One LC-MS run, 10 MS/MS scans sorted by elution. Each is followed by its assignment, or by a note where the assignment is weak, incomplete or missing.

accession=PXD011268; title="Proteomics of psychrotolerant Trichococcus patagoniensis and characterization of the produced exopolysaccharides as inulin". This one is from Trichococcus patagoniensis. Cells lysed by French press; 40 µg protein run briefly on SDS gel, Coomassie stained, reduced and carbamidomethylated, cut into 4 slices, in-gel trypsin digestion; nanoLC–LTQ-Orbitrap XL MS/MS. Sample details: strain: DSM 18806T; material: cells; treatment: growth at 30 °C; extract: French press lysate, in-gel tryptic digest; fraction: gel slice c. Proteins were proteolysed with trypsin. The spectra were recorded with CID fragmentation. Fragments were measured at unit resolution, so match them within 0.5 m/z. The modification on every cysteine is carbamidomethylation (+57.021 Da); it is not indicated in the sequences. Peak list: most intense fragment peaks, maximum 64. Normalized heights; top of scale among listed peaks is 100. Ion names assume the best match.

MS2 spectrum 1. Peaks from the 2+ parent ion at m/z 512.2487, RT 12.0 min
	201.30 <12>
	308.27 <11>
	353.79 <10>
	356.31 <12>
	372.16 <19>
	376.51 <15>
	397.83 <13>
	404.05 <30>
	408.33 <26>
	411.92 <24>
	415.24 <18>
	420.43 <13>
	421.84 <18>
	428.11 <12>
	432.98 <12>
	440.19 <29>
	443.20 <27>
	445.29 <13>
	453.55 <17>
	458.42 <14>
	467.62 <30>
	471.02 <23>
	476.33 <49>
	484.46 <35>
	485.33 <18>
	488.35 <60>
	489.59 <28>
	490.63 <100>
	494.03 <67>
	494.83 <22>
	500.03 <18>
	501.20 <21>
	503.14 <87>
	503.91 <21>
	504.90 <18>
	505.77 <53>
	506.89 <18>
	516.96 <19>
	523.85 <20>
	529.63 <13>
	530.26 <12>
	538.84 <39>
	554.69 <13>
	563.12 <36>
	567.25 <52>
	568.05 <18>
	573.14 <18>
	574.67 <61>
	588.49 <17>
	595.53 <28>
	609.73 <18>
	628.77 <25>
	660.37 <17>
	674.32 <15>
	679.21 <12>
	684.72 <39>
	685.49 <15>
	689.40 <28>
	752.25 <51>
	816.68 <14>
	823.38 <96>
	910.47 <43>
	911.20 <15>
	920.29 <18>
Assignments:
y3	404.05
y4	567.25
y6	752.25
y7	823.38
y8	910.47
b2	201.30
b5-NH3	440.19
p-H2O^2+	503.14
y4 13C	568.05
ID: ISAGQYNDR
Confidence: fair
Other contenders: nothing close
Measured neutral mass: 1022.483 Da

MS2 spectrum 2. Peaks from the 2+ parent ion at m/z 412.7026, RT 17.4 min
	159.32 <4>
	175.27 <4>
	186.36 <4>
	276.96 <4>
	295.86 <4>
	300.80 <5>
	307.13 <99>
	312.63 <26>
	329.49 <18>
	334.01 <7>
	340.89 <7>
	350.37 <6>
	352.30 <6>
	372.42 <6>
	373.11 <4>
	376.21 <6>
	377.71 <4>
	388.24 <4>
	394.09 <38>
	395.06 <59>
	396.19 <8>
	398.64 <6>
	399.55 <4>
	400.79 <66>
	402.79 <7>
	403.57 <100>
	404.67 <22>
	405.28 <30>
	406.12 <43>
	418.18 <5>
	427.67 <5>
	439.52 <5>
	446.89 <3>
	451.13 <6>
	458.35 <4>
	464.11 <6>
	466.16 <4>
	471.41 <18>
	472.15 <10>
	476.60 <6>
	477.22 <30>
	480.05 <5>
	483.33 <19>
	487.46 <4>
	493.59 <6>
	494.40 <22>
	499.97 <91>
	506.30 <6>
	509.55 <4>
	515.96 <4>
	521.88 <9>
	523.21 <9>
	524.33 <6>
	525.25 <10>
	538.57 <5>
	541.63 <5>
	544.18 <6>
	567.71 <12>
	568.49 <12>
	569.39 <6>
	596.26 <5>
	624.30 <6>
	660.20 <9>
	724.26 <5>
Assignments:
y2	307.13
y3	406.12
y4	477.22
y5	624.30
y5^2+	312.63
b6-H2O	660.20
p-H2O^2+	403.57
ID: EAFAVCK
Confidence: tentative
Other contenders: nothing close
Measured neutral mass: 823.391 Da

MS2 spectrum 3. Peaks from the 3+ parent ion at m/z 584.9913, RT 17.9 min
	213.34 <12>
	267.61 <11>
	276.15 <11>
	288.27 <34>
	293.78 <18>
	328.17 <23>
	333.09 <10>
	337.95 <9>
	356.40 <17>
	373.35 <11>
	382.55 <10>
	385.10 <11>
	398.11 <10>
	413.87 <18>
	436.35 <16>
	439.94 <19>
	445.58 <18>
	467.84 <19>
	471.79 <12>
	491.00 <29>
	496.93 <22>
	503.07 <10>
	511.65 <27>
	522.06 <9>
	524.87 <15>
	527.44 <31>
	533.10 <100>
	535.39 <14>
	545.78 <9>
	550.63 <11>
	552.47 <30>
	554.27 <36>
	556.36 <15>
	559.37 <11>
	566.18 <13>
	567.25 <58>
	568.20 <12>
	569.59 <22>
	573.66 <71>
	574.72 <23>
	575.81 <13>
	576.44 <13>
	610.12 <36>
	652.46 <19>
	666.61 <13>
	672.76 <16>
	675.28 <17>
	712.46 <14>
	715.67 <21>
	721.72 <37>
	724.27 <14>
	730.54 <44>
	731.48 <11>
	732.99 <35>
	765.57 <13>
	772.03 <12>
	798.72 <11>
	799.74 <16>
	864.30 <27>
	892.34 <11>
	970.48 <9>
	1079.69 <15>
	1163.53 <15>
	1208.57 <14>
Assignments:
y2	288.27
y7^2+	445.58
y8^2+	503.07
y9^2+	559.37
y9^3+	373.35
y10^2+	610.12
y11^2+	666.61
y12^2+	730.54
y13^2+	798.72
y13^3+	533.10
y14^3+	566.18
b8	864.30
b11	1208.57
b13^2+	732.99
b13-H2O^2+	724.27
ID: GVHQITLDTDKKELR
Confidence: good
Other contenders: nothing close
Elemental formula: C75H129N23O25 | Calculated mass: 1751.9530 Da | Measured neutral mass: 1751.952 Da

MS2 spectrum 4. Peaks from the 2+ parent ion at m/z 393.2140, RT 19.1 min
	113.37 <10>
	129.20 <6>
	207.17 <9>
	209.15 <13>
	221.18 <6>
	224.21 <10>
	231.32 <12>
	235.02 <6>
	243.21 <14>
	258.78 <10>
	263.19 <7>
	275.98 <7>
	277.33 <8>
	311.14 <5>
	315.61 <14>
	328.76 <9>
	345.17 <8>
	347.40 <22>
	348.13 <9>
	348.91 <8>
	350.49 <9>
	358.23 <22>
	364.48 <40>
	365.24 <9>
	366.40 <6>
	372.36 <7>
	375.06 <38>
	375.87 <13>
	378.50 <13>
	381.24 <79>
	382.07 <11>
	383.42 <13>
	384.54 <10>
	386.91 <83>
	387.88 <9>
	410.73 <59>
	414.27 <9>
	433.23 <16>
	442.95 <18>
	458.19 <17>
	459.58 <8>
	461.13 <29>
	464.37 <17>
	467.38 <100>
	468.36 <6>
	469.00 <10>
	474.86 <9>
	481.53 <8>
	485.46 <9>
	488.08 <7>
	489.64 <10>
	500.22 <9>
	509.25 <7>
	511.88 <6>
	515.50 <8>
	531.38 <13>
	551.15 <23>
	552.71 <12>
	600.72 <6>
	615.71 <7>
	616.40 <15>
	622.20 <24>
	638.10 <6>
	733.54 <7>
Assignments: none made
ID: no confident match
Measured neutral mass: 784.413 Da

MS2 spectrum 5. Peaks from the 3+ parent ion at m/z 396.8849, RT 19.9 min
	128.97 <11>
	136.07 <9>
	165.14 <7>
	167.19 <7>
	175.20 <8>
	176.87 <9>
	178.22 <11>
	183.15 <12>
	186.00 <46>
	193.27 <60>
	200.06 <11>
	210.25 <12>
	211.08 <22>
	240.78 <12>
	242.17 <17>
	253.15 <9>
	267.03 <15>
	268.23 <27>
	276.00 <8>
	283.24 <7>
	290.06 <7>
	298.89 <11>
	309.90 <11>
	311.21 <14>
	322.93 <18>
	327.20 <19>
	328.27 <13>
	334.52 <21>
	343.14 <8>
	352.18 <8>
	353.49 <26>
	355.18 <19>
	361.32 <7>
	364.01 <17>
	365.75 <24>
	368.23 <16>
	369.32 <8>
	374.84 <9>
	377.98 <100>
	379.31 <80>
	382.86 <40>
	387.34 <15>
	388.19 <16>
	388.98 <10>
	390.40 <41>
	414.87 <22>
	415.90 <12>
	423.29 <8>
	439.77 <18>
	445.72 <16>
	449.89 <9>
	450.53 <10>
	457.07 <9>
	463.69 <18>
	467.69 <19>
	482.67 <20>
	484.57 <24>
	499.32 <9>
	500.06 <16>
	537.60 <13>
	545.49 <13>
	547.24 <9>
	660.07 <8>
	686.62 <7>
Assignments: none made
ID: no peptide assigned
Measured neutral mass: 1187.633 Da

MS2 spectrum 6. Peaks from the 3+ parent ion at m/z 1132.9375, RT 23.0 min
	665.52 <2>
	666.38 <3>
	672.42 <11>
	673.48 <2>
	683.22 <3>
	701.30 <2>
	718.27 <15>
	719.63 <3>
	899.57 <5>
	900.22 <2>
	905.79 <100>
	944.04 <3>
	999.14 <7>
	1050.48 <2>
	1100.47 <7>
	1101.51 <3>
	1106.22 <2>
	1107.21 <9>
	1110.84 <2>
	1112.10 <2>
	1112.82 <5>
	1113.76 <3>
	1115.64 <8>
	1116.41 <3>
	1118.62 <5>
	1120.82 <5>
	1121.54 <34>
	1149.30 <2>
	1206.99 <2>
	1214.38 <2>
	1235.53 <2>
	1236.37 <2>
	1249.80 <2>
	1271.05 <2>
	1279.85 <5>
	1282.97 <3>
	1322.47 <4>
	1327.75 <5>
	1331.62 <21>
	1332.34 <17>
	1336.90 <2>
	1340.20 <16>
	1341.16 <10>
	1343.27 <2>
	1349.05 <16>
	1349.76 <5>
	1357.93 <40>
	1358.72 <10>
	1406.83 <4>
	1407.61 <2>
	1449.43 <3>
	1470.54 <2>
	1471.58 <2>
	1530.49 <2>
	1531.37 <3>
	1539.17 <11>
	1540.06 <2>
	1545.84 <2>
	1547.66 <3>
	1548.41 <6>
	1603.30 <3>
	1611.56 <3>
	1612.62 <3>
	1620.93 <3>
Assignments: none made
ID: no peptide assigned
Measured neutral mass: 3395.791 Da

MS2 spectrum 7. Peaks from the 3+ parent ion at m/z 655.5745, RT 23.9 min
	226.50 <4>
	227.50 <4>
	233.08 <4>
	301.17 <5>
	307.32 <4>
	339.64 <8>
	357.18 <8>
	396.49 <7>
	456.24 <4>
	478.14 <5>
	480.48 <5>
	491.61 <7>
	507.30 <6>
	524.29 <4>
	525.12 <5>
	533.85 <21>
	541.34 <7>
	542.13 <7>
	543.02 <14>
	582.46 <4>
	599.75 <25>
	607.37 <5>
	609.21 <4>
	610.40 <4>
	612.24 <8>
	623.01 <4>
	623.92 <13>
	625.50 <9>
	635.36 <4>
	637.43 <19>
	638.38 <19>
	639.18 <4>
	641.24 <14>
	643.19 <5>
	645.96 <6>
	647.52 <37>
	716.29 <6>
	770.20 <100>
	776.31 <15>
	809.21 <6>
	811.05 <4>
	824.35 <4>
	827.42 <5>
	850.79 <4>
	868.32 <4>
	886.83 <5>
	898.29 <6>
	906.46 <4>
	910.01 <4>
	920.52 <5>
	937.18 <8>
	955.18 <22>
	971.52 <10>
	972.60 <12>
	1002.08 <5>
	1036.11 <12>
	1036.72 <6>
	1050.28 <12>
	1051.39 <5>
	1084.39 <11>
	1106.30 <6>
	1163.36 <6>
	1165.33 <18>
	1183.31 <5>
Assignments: none made
ID: not identified
Measured neutral mass: 1963.702 Da

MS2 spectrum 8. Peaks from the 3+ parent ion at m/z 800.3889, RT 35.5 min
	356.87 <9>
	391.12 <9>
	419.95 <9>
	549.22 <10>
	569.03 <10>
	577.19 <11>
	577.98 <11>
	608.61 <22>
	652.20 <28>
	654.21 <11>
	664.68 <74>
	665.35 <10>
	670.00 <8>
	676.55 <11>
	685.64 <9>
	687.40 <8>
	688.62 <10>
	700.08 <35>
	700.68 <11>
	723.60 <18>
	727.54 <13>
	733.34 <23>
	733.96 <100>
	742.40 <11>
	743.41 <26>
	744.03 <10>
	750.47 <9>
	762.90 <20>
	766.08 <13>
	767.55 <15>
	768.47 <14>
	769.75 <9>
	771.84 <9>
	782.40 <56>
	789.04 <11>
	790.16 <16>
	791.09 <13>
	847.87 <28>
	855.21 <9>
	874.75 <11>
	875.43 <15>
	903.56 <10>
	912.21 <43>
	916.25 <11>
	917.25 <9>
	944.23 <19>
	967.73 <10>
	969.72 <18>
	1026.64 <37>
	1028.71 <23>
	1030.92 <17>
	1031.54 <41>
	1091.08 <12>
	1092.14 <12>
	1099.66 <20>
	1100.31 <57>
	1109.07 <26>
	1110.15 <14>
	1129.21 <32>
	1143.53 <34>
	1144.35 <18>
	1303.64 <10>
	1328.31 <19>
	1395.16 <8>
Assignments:
y11	1303.64
y11^2+	652.20
y14^2+	847.87
y15^2+	912.21
y16^2+	969.72
y17^2+	1026.64
y18^2+	1100.31
y19^2+	1143.53
y19^3+	762.90
b5	577.19
y6-H2O	727.54
b6-H2O	687.40
y15^3+ or y10^2+	608.61
y12^2+ or y18^3+	733.96
ID: ISFNDQDIYSPQMDTVELRK
Confidence: firm
Other contenders: nothing close
Elemental formula: C104H163N27O36S | Calculated mass: 2398.1475 Da | Measured neutral mass: 2398.145 Da

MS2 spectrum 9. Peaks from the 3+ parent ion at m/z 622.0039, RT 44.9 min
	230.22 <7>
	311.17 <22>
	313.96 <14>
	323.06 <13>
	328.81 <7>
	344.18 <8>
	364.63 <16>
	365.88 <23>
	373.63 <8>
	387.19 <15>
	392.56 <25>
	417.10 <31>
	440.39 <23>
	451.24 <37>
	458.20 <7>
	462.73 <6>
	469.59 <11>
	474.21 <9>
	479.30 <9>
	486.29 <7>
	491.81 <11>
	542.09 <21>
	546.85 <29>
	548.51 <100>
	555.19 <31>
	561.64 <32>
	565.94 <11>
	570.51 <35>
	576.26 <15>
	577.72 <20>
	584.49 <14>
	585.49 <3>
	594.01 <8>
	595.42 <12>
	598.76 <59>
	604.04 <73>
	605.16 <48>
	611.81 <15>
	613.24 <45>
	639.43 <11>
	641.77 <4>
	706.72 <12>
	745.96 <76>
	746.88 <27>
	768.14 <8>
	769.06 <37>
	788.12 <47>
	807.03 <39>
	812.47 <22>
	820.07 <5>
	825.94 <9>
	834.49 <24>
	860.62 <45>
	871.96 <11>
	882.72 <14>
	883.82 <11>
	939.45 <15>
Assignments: none made
ID: not identified
Measured neutral mass: 1862.990 Da

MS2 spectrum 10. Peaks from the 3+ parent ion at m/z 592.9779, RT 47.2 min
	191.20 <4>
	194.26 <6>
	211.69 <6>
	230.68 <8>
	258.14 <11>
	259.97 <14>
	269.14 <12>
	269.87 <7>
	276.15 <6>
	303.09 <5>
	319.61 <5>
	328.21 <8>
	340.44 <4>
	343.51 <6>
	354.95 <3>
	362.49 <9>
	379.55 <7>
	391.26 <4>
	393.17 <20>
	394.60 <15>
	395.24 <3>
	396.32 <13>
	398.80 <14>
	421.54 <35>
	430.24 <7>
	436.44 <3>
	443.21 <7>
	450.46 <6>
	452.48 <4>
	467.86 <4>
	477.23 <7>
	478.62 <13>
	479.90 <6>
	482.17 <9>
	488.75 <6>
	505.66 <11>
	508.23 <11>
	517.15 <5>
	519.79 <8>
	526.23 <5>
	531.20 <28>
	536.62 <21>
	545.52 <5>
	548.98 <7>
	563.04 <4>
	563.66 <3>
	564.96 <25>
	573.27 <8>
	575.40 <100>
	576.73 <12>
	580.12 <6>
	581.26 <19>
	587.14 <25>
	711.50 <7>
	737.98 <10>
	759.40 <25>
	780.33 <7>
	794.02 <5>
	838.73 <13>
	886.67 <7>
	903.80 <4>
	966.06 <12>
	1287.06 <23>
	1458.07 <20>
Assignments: none made
ID: unidentified
Measured neutral mass: 1775.912 Da